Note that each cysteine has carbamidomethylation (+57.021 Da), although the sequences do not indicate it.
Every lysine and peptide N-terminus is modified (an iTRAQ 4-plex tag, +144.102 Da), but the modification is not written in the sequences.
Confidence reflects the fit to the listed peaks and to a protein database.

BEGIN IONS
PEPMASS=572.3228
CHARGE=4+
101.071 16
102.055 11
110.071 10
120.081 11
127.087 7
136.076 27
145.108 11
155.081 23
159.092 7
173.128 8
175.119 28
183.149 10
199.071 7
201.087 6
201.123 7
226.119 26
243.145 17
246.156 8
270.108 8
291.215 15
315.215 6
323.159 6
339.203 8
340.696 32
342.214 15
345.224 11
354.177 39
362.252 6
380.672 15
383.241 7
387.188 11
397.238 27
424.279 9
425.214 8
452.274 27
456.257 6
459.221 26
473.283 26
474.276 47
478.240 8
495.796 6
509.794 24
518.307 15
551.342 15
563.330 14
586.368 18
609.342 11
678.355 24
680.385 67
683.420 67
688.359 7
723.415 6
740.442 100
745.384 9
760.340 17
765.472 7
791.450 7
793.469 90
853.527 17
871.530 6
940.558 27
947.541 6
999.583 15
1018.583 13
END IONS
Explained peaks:
- y(1), 175.119
- y(2), 246.156
- y(3), 345.224
- y(4), 473.283
- y(5), 586.368
- y(6), 683.420
- y(6)++, 342.214
- y(7), 740.442
- y(8), 853.527
- y(9), 940.558
- b(2), 315.215
- b(3), 452.274
- b(4), 551.342
- b(5), 680.385
- b(5)++, 340.696
- b(6), 793.469
- b(6)++, 397.238
- b(8), 947.541
- b(8)++, 474.276
- b(9), 1018.583
- b(9)++, 509.794
- b(11)++, 609.342
- y(4)-NH3, 456.257
- y(7)-NH3, 723.415
- a(3), 424.279
- a(6), 765.472
- int(PG-CO), 127.087
- int(PG), 155.081
- int(SL-CO), 173.128
- int(AE), 201.087
- int(SL), 201.123
- int(PGA), 226.119
- int(PLQ), 339.203
- int(PGAQ), 354.177
- int(ESLG), 387.188
- int(PGAQA), 425.214
- imm(Q), 101.071
- imm(E), 102.055
- imm(H), 110.071
- whole tag, 145.108
Top candidate: GIHVEIPGAQAESLGPLQVAR (0.99)
Mods: only the fixed ones
Elemental formula: C98[13C]3H168N29[15N]O30
Error: +0.3 ppm
Matched intensity: 76%
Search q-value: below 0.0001

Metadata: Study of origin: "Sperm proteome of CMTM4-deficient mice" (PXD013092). The sample was taken from Mus musculus. Conditions of this sample: material: sperm; itraq mix: Cmtm4 knockout and wild type. For digestion, trypsin was used. Instrument: Q Exactive.